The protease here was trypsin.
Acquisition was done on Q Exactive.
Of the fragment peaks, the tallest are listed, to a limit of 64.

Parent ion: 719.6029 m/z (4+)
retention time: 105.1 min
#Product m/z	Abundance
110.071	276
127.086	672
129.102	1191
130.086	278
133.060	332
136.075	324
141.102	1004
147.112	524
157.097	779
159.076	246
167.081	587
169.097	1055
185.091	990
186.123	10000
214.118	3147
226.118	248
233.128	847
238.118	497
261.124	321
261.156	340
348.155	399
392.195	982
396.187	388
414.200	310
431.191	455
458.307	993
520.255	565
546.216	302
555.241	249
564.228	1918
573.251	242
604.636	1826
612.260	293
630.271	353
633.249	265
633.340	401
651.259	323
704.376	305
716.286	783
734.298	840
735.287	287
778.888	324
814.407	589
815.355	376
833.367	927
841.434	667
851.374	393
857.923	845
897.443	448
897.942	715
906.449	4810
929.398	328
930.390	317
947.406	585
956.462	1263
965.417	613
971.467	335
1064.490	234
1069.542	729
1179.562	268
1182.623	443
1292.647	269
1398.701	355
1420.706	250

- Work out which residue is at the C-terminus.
  That is lysine (K).

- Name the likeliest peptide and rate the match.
    NVPYSTDSTVPSASASELIDHALQMNK, probability 0.99

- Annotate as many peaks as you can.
  110.07 → Imm-H
129.10 → y1-H2O
130.09 → y1-NH3
136.08 → Imm-Y
147.11 → y1
157.10 → int. PS-CO
159.08 → int. SA
167.08 → int. PS-H2O
185.09 → int. PS
186.12 → a2
214.12 → b2
233.13 → int. PY-CO
261.12 → int. PY
261.16 → y2
348.16 → int. PYS
392.20 → y3
414.20 → int. PSASA
520.26 → y4
564.23 → int. PYSTD
604.64 → y17³⁺
633.34 → y5
651.26 → int. PYSTDS
704.38 → y6
778.89 → y14²⁺
814.41 → y15²⁺
841.43 → y7
857.92 → y16²⁺
897.44 → y17-H2O²⁺
897.94 → y17-NH3²⁺
906.45 → y17²⁺
947.41 → b9-H2O
956.46 → y8
965.42 → b9
1064.49 → b10
1069.54 → y9
1182.62 → y10
1398.70 → y12

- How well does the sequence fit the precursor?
  Calculated m/z 719.5999 implies an error of +4.1 ppm.